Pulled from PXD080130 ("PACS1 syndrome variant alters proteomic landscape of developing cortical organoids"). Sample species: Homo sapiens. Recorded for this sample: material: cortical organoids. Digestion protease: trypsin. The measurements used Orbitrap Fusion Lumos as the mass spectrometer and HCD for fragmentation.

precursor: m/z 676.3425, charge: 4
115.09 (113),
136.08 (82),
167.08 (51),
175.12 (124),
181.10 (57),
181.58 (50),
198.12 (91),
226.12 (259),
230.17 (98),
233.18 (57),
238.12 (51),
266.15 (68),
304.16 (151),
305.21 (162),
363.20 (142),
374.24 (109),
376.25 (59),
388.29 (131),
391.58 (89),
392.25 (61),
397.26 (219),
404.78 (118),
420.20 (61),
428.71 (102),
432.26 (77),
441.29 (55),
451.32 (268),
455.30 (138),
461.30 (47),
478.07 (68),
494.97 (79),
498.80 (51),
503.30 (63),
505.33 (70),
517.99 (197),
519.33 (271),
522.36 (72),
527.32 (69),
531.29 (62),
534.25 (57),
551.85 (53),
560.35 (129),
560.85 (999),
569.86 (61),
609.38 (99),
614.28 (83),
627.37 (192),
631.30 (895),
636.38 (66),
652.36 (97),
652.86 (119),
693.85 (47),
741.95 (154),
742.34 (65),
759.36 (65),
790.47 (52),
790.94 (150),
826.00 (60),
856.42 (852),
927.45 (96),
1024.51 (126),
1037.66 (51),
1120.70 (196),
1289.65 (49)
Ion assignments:
175.12,y1 +R
304.16,y2 +E
534.25,y4 +TE
631.30,y5 +P
759.36,y6 +Q
856.42,y7 +P
428.71,y7++
927.45,y8 +A
1024.51,y9 +P
376.25,b1 +[+304.2071]-A
404.78,b2++ +K[+304.2071]
455.30,b3++ +T
1037.66,b4 +Q
519.33,b4++
614.28,y5-NH3
742.34,y6-NH3
420.20,y7-NH3++
1289.65,y12-H3PO4
693.85,y13-H3PO4++
1120.70,b5-H3PO4
560.85,b5-H3PO4++
609.38,b6-H3PO4++
790.94,b9-H3PO4++
198.12,int PQ-CO
226.12,int PQ
266.15,int PAP
305.21,whole tag
Top hit: [+304.2071]-AK[+304.2071]TQT[+79.9663]PPVS[+79.9663]PAPQPTEER (firm)
Mods: a TMTpro tag on the N-terminus, a TMTpro tag on K2, phosphorylation on T5 and phosphorylation on S9 | Formula: C99[13C]14H188N26[15N]4O41P2 | Mass error: +1.3 ppm | Explained intensity: 61% | Organism: Homo sapiens | Measured neutral mass: 2701.341 Da